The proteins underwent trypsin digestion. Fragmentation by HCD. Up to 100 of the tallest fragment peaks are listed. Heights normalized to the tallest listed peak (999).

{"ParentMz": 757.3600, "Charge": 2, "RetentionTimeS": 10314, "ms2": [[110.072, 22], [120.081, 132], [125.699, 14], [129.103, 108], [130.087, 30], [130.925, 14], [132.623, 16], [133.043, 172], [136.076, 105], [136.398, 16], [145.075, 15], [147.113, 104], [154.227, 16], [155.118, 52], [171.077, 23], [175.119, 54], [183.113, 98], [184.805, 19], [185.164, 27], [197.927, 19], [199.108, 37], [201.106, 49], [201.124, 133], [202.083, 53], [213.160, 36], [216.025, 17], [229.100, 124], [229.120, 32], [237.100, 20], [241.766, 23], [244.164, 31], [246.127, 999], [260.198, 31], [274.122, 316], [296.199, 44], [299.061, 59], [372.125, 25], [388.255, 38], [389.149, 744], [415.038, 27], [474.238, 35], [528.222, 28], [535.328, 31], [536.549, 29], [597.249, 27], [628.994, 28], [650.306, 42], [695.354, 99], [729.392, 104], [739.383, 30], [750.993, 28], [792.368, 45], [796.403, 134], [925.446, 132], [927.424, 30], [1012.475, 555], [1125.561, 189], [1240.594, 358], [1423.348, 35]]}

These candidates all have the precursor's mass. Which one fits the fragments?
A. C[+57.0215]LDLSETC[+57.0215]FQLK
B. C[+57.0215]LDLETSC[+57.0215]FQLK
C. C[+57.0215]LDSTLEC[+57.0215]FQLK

Answer: A
Matches (b and y ions) = 12 for A, 10 for B and 9 for C.

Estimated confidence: 90%
Peak labels:
147.11,y(1) +K
260.20,y(2) +L
388.26,y(3) +Q
535.33,y(4) +F
695.35,y(5) +C[+57.0215]
796.40,y(6) +T
925.45,y(7) +E
1012.48,y(8) +S
1125.56,y(9) +L
1240.59,y(10) +D
274.12,b(2) +C[+57.0215]L
389.15,b(3) +D
129.10,y(1)-18
130.09,y(1)-17
133.04,a(1)
246.13,a(2)
183.11,LS-18 internal
201.12,LS internal
229.12,LD internal
120.08,F immonium